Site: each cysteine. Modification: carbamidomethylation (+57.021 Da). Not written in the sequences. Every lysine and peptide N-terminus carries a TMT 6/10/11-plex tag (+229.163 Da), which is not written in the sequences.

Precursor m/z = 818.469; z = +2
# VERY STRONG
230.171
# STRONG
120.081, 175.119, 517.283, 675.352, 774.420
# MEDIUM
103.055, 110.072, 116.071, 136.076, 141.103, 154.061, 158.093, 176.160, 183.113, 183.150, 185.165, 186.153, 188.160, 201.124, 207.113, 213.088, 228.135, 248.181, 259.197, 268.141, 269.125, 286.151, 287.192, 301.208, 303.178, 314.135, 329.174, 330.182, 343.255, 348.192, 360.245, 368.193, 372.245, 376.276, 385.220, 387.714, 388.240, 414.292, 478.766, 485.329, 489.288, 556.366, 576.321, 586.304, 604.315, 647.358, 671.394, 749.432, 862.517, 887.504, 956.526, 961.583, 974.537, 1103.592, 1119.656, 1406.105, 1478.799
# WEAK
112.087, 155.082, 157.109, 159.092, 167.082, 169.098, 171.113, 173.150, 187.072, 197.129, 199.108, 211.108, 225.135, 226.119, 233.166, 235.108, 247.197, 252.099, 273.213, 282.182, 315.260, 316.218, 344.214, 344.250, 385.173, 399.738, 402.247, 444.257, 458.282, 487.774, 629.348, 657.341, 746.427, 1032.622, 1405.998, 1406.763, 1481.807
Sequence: GTESAVLSFIVQR (prob. 99%)
Backbone bonds with an ion: 11 of 12; Taxon: Emiliania huxleyi; Observed mass: 1634.923 Da
What each peak is: 175.12 = y(1); 303.18 = y(2); 402.25 = y(3); 749.43 = y(6); 862.52 = y(7); 961.58 = y(8); 1032.62 = y(9); 1119.66 = y(10); 287.19 = b(1); 388.24 = b(2); 517.28 = b(3); 604.32 = b(4); 675.35 = b(5); 774.42 = b(6); 887.50 = b(7); 974.54 = b(8); 157.11 = y(1)-H2O; 158.09 = y(1)-NH3; 286.15 = y(2)-NH3; 385.22 = y(3)-NH3; 586.30 = b(4)-H2O; 657.34 = b(5)-H2O; 956.53 = b(8)-H2O; 1103.59 = b(9)-H2O; 259.20 = a(1); 360.25 = a(2); 489.29 = a(3); 576.32 = a(4); 647.36 = a(5); 746.43 = a(6); 171.11 = int(AV); 183.11 = int(LS-H2O); 201.12 = int(LS); 207.11 = int(SF-CO); 228.14 = int(VQ); 235.11 = int(SF); 330.18 = int(LSF-H2O); 348.19 = int(LSF); 112.09 = imm R-NH3; 120.08 = imm F; 230.17 = whole tag

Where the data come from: The sample was taken from Emiliania huxleyi. For digestion, trypsin was used. Instrument: Q Exactive HF, HCD.